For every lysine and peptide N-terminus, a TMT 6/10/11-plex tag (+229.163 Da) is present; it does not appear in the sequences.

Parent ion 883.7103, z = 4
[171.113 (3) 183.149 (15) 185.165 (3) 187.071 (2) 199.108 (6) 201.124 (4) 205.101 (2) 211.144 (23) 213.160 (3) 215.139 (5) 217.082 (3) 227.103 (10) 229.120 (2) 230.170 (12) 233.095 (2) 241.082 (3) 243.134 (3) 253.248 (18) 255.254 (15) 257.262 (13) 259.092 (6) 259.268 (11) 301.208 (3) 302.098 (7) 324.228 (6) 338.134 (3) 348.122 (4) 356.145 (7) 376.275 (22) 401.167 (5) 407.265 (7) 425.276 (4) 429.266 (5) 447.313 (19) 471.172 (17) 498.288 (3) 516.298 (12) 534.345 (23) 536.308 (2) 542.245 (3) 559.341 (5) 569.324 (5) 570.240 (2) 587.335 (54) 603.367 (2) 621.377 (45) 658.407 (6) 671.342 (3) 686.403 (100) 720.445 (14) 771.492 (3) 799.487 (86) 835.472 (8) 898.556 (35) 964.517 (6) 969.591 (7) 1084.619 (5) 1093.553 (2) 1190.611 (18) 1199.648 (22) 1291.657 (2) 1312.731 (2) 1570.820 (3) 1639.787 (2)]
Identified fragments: 171.113 internal-AV; 183.149 internal-PL-CO; 185.165 internal-VL-CO; 187.071 internal-AD; 199.108 internal-TP; 201.124 internal-DI-CO; 205.101 internal-TM-CO; 211.144 internal-PL; 213.160 internal-VL; 215.139 internal-IT; 217.082 internal-DT; 227.103 internal-EP; 229.120 internal-DI; 230.170 whole tag; 233.095 internal-TM; 241.082 internal-EE-H2O; 243.134 internal-IE; 259.092 internal-EE; 301.208 b1; 302.098 internal-ADD; 324.228 internal-PLI; 338.134 internal-EEP-H2O; 348.122 internal-TMD; 356.145 internal-EEP; 376.275 y1; 401.167 internal-VADD; 425.276 internal-PLIT; 429.266 b3; 447.313 y2; 471.172 internal-PEED; 498.288 b4-H2O; 516.298 b4; 534.345 y3; 559.341 a5; 569.324 b5-H2O; 570.240 internal-PEEDV; 587.335 b5; 603.367 y4-H2O; 621.377 y4; 658.407 a6; 671.342 internal-PLITMD; 686.403 b6; 720.445 y5; 771.492 a7; 799.487 b7; 835.472 y6; 898.556 b8; 964.517 y7; 969.591 b9; 1084.619 b10; 1093.553 y8; 1190.611 y9; 1199.648 b11; 1291.657 y10; 1312.731 b12; 1570.820 b14
Candidate sequences:
#1 AGASAVLVADDIEEPLITMDTPEEDVSSAK	0.99
Modifications: only the fixed ones; Molecular formula: C146[13C]8H253N33[15N]2O56S; Monoisotopic mass: 3530.7955 Da; Mass error: +4.7 ppm; Share of listed intensity explained: 91%; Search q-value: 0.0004; Stretches of unproven order: G2-A3, P15-D20

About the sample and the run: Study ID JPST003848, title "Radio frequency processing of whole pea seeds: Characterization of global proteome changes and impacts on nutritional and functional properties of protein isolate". Sampled organism(s): Lathyrus oleraceus subsp. oleraceus. Experimental condition: material: seed protein isolate. Proteins were cut into peptides with trypsin. Spectrometer: Q Exactive.